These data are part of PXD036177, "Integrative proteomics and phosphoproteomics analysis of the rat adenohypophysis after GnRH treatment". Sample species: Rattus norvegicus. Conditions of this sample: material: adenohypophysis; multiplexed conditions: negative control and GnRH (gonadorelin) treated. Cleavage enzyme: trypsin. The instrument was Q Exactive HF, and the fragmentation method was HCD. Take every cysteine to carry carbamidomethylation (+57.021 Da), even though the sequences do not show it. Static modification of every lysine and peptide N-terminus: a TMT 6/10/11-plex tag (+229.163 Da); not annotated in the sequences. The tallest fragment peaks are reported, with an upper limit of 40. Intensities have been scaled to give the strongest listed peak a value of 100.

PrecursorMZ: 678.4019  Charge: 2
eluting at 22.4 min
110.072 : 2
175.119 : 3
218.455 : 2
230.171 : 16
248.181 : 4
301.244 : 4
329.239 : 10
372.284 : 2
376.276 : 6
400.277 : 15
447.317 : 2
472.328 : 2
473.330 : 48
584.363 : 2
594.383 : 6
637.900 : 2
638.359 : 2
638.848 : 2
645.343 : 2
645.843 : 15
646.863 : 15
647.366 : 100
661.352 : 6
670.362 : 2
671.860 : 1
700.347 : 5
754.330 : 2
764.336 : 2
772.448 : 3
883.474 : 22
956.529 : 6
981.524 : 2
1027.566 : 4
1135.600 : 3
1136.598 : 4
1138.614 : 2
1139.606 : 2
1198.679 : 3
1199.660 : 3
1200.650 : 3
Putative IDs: {"VAPSPSDPK": 0.99}
PTMs: only the fixed ones
Monoisotopic mass: 1354.7862 Da
Explained intensity: 41%
Cleavages seen: 5 of 8
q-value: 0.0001
Organism: Rattus norvegicus
Order taken from the database: P3-S4, P5-D7
Fragment ions:
110.072 : 2 [?]
175.119 : 3 [?]
218.455 : 2 [?]
230.171 : 16 [cleaved tag]
248.181 : 4 [?]
301.244 : 4 [a1]
329.239 : 10 [b1]
372.284 : 2 [a2]
376.276 : 6 [y1]
400.277 : 15 [b2]
447.317 : 2 [?]
472.328 : 2 [?]
473.330 : 48 [y2]
584.363 : 2 [b4]
594.383 : 6 [?]
637.900 : 2 [?]
638.359 : 2 [?]
638.848 : 2 [?]
645.343 : 2 [?]
645.843 : 15 [?]
646.863 : 15 [?]
647.366 : 100 [?]
661.352 : 6 [?]
670.362 : 2 [?]
671.860 : 1 [?]
700.347 : 5 [?]
754.330 : 2 [?]
764.336 : 2 [?]
772.448 : 3 [y5]
883.474 : 22 [b7]
956.529 : 6 [y7]
981.524 : 2 [?]
1027.566 : 4 [y8]
1135.600 : 3 [?]
1136.598 : 4 [?]
1138.614 : 2 [?]
1139.606 : 2 [?]
1198.679 : 3 [?]
1199.660 : 3 [?]
1200.650 : 3 [?]